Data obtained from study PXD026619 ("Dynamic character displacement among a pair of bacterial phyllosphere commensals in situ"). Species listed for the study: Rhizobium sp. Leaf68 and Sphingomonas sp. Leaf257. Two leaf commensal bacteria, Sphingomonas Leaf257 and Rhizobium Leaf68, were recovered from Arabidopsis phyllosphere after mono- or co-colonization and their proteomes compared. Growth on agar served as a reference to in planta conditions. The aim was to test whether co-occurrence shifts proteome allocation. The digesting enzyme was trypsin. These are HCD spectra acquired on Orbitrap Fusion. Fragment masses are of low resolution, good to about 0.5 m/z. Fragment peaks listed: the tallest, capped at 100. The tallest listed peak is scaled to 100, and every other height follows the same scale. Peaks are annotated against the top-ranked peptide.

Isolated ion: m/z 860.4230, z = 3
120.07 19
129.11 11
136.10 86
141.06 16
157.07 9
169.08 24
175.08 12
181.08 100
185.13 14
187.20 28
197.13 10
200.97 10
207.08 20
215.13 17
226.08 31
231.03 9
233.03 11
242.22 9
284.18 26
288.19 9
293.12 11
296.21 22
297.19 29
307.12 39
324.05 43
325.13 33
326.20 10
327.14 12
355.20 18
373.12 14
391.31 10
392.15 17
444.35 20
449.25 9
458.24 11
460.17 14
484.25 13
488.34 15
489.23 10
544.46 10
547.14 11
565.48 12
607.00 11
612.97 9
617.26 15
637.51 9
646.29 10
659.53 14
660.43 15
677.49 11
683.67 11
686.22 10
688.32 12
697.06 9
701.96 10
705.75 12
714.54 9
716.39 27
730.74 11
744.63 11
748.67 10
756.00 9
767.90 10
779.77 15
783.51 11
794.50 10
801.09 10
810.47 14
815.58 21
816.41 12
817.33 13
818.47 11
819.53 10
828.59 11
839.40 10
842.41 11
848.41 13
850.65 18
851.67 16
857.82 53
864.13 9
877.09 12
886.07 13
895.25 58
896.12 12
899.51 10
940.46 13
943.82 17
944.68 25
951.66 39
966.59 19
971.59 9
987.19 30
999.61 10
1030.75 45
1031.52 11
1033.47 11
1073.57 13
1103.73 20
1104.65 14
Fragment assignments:
175.08	y1
794.50	y6
966.59	y8
895.25	y15++
951.66	y16++
987.19	y17++
1030.75	y18++
215.13	b2
284.18	b3-H2O
660.43	b7-H2O
187.20	a2 or b4++
120.07	F immonium
136.10	Y immonium
Best hit: LTSAFSALASYSYNHATYQQTVR
Certainty: 99%
PTMs: none; Calculated monoisotopic mass: 2578.2452 Da; Mass error: +0.8 ppm; Matched intensity: 23%; Cleavages seen: 8 of 22; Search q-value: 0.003; Measured neutral mass: 2578.247 Da; Order not shown by the fragments: L1-T2, S3-F5, A9-H15, A16-T17, Y18-V22